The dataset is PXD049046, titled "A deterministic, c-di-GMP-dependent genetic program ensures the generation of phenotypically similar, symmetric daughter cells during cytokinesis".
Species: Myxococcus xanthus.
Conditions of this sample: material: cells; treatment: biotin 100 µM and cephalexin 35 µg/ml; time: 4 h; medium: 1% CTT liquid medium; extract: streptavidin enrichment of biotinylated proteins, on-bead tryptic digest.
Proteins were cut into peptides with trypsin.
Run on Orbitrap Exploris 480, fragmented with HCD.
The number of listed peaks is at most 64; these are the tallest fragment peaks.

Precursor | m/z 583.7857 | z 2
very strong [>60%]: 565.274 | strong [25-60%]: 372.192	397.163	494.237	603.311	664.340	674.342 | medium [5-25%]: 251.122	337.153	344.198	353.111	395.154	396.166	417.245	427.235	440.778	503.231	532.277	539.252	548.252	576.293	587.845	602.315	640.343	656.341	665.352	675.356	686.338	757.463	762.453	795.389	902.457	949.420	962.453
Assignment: [Gln->pyro-Glu]-QLFMVAGFDR
P(correct): 90%
Mods: cyclisation to pyroglutamate on the N-terminus
Molecular formula: C54H79N13O14S
Theoretical neutral mass: 1165.5590 Da
Error: -1.9 ppm
Cleavages seen: 4 of 9
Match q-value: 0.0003
Source protein: Aspartate--tRNA(Asp/Asn) ligase (aspS, A0A7Y4MUL5)
Neutral mass: 1165.557 Da
Explained peaks: {"344.20": "a3", "372.19": "b3", "494.24": "y4", "503.23": "b4", "548.25": "y5-NH3", "565.27": "y5", "664.34": "y6", "795.39": "y7"}